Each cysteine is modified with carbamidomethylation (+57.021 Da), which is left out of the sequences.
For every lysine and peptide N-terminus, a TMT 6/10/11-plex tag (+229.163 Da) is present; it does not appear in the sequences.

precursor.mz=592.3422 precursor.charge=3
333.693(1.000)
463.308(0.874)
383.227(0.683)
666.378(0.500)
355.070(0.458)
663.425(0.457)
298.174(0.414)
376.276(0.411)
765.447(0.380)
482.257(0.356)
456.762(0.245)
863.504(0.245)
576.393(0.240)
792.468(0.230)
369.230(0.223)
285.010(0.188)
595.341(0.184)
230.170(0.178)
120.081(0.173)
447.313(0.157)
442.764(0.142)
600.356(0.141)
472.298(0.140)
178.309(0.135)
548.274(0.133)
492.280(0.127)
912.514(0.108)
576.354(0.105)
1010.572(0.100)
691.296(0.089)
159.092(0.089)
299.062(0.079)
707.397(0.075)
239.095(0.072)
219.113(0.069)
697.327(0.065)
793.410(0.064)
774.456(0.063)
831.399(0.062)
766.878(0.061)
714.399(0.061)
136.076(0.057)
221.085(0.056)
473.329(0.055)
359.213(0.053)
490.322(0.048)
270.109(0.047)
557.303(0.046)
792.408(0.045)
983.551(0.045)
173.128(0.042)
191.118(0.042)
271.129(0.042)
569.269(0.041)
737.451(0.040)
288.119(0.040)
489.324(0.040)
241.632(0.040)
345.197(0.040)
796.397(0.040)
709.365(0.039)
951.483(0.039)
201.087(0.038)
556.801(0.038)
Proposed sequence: DHLAVFAESLSK
Match confidence: 99%
Could also be: none close
Molecular formula: C75[13C]8H133N17[15N]2O23 | Matched intensity: 71% | Bond coverage: 11 of 11 | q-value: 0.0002 | Neutral mass: 1774.005 Da
Marked peaks: 120.081 is Imm-F | 191.118 is int. FA-CO | 201.087 is int. AE | 219.113 is int. FA | 230.170 is intact tag | 241.632 is b2++ | 270.109 is int. AES-H2O | 288.119 is int. AES | 298.174 is b3++ | 333.693 is b4++ | 345.197 is b1 | 376.276 is y1 | 383.227 is b5++ | 456.762 is b6++ | 463.308 is y2 | 482.257 is b2 | 492.280 is b7++ | 556.801 is b8++ | 557.303 is b8++ isotope | 576.393 is y3 | 595.341 is b3 | 663.425 is y4 | 666.378 is b4 | 707.397 is y11-NH3++ | 737.451 is a5 | 765.447 is b5 | 774.456 is y5-H2O | 792.468 is y5 | 863.504 is y6 | 912.514 is b6 | 983.551 is b7 | 1010.572 is y7

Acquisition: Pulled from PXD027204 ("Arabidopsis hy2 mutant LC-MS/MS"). The biological source of the sample is Arabidopsis thaliana. The sample: strain: Col-4; material: seedlings; genotype: wild type; medium: half-strength Murashige and Skoog, 1% sucrose, agar; fraction: 5. The proteins underwent trypsin digestion. Spectra from Orbitrap Fusion Lumos, fragmentation method HCD.